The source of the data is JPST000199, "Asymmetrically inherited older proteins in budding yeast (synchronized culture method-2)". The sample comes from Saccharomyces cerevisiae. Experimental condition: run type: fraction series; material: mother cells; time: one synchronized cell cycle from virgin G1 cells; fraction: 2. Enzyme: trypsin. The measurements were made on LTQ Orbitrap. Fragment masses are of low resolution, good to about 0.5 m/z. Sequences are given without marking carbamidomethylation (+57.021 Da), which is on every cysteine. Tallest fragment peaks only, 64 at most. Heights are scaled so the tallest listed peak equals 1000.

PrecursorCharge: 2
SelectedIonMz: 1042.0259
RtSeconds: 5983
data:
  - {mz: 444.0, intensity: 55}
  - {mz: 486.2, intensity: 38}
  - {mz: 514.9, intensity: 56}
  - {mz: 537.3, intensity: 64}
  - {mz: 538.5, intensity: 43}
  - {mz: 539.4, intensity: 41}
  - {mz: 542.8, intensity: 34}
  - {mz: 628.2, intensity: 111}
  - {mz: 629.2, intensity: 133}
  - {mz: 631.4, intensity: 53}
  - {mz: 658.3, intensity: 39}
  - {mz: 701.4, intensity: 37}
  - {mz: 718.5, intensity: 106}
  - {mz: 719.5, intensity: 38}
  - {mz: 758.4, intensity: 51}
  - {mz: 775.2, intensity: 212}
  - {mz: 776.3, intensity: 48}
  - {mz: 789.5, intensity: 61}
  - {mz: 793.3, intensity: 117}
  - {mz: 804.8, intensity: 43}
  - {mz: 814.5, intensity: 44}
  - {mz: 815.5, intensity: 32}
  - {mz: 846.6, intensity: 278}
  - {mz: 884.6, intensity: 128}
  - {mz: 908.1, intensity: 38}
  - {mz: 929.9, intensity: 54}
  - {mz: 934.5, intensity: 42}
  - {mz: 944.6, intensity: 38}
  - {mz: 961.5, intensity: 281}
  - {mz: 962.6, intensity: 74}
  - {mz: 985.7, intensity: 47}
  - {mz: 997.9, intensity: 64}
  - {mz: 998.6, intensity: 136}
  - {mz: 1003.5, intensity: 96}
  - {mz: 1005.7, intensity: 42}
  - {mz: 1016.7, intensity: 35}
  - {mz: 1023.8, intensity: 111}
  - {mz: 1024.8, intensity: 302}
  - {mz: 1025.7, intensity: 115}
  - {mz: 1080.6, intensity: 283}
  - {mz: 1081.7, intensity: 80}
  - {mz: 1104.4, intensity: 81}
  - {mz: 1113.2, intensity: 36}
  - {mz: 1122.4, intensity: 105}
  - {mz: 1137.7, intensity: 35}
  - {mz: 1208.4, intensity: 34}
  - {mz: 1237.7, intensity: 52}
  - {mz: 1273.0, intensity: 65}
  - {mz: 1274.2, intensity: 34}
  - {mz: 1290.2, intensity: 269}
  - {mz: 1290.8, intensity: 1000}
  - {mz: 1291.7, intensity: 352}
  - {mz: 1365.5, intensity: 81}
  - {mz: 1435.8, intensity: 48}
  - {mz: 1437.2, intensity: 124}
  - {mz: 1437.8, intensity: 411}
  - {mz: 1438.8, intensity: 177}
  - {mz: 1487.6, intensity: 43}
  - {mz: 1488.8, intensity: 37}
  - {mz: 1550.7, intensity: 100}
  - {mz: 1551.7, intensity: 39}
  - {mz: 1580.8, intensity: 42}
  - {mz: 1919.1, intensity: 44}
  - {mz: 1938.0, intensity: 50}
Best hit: ESVGCIFPILDGASQNEIK[Label:13C(6)]
Estimated confidence: 0.80
Observed mass: 2082.037 Da
Fragment assignments:
y12 1290.8
y13 1437.8
y12 13C 1291.7
y10 1080.6
b7-H2O 775.2
y13 13C 1438.8
y16++ 884.6
b7 793.3
b6-H2O 628.2
y14 1550.7
b9 1003.5
y10 13C 1081.7
b7-H2O 13C 776.3
y14 13C 1551.7